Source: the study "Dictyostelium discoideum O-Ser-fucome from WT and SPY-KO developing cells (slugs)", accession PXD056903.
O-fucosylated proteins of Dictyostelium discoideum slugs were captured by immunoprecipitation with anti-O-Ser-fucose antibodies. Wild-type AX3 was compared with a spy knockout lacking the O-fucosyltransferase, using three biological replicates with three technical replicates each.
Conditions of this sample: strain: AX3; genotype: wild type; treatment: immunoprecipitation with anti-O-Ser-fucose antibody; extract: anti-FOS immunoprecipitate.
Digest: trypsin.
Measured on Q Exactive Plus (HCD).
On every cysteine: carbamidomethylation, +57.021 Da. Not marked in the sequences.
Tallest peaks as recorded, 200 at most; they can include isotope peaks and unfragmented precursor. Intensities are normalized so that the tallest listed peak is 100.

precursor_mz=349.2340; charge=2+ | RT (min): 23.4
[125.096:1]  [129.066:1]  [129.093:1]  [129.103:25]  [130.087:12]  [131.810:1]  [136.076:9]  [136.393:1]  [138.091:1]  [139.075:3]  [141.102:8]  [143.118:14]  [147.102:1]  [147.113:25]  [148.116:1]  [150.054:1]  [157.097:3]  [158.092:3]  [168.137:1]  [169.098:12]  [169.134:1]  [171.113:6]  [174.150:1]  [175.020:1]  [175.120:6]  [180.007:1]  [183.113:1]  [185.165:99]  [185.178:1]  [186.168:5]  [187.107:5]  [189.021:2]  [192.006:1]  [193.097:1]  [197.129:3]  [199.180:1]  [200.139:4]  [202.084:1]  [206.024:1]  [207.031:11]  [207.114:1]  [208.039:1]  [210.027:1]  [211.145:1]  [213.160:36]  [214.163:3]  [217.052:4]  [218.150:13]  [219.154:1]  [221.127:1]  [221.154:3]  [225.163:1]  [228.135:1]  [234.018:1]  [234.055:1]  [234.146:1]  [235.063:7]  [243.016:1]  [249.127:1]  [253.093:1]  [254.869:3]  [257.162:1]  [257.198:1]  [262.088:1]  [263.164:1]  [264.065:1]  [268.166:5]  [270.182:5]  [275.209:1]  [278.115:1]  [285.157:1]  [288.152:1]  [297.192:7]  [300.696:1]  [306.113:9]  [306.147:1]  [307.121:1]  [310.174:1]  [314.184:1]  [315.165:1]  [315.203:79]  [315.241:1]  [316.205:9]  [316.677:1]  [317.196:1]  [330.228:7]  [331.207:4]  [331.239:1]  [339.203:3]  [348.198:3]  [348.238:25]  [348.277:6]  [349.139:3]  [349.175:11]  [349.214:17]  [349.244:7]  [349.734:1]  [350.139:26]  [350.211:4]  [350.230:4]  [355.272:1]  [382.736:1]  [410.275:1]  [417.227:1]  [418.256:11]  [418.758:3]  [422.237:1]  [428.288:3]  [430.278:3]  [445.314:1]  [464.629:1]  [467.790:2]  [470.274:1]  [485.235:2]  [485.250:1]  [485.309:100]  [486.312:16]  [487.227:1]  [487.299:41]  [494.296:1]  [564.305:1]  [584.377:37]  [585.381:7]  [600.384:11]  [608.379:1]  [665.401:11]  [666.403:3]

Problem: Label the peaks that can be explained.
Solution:
y1-H2O: 129.10
y1-NH3: 130.09
internal PA-CO: 141.10
internal GL-CO: 143.12
y1: 147.11
y1 M+1: 148.12
internal VG: 157.10
internal PA: 169.10
internal GL: 171.11
a2: 185.17
a2 M+1: 186.17
y2-H2O: 200.14
internal LP: 211.15
b2: 213.16
b2 M+1: 214.16
y2: 218.15
y2 M+1: 219.15
internal GLP: 268.17
b3: 270.18
y3-H2O: 297.19
y3: 315.20
y3 M+1: 316.21
internal GLPA: 339.20
y4-H2O: 410.28
y4: 428.29
y5: 485.31
y5 M+1: 486.31
y6: 584.38
y6 M+1: 585.38

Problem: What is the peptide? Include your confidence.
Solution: IVGLPAK (high, 99%)

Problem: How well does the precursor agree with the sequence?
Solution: Theoretical m/z = 349.2340, thus error = +0.1 ppm.